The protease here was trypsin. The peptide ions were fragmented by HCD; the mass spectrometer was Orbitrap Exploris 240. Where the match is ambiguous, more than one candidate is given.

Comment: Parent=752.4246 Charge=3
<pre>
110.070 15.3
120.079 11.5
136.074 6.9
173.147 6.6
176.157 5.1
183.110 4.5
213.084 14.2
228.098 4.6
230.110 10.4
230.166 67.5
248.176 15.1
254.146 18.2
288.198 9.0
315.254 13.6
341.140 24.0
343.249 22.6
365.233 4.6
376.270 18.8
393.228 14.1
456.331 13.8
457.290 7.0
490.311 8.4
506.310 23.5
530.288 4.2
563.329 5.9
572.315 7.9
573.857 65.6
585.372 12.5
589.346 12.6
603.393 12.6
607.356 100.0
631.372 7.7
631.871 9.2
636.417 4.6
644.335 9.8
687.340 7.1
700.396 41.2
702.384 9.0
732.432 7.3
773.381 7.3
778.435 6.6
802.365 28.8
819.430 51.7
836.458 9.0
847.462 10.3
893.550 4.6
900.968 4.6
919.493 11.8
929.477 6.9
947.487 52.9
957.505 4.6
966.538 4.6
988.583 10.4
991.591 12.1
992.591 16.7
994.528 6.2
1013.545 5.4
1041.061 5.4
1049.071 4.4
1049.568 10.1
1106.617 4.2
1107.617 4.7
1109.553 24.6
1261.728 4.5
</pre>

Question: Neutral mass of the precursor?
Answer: 2254.252 Da, where the mass equals 3 times (m/z − 1.00728).

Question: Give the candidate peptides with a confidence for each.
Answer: [+229.1629]-LLQ[+0.9840]DFFN[+0.9840]GK[+229.1629]ELNK[+229.1629], probability 0.99

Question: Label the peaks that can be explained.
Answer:
- y1+ +K[+229.1629], 376.27
- y2+ +N, 490.31
- y3+ +L, 603.39
- y4+ +E, 732.43
- y6++ +GK[+229.1629], 573.86
- y7+ +N[+0.9840], 1261.73
- y7++, 631.37
- y9++ +FF, 778.44
- b1+ +[+229.1629]-L, 343.25
- b2+ +L, 456.33
- b3+ +Q[+0.9840], 585.37
- b4+ +D, 700.40
- b5+ +F, 847.46
- b6+ +F, 994.53
- b7+ +N[+0.9840], 1109.55
- a1+, 315.25
- a6+, 966.54
- imm(F), 120.08
- whole tag, 230.17
- y7++ iso1, 631.87

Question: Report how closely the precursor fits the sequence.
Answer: Theoretical m/z 752.4345; mass error -13.2 ppm.

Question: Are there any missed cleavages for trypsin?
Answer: Yes, 1; the enzyme did not cut after K9.

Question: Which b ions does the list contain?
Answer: b1, b2, b3, b4, b5, b6 and b7.